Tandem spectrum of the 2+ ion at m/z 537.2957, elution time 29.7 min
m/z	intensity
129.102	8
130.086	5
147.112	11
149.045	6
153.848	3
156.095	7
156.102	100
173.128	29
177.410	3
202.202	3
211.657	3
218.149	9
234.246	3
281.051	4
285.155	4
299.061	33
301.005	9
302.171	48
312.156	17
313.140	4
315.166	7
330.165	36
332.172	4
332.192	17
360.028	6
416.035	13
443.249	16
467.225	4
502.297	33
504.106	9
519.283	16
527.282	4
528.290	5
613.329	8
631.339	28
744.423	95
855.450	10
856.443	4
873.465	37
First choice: K[+72.0211]ELEGLNAK
Est. probability: 0.90
Runners-up: none
Monoisotopic mass: 1072.5764 Da; Intensity explained: 64%; Bonds covered: 7 of 8; Order not fixed by the main ion series: G5-L6
Explained peaks: 744.423 is y7 | 302.171 is a2 | 873.465 is y8 | 330.165 is b2 | 502.297 is y5 | 173.128 is a1 | 631.339 is y6 | 332.192 is y3 | 312.156 is b2-H2O | 443.249 is b3 | 147.112 is y1 | 855.450 is y8-H2O | 218.149 is y2 | 129.102 is y1-H2O | 613.329 is y6-H2O | 528.290 is parent-H2O²⁺ | 130.086 is y1-NH3 | 313.140 is b2-NH3 | 856.443 is b7 | 285.155 is int(GLN)

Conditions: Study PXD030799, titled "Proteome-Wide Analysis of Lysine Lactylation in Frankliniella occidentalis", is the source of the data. The sample was taken from Frankliniella sp. BIOUG14947-G11. Sample conditions: material: whole insect; extract: anti-lactyllysine immunoaffinity enrichment. Digestion protease: trypsin. The measurements used Q Exactive HF as the mass spectrometer and HCD for fragmentation.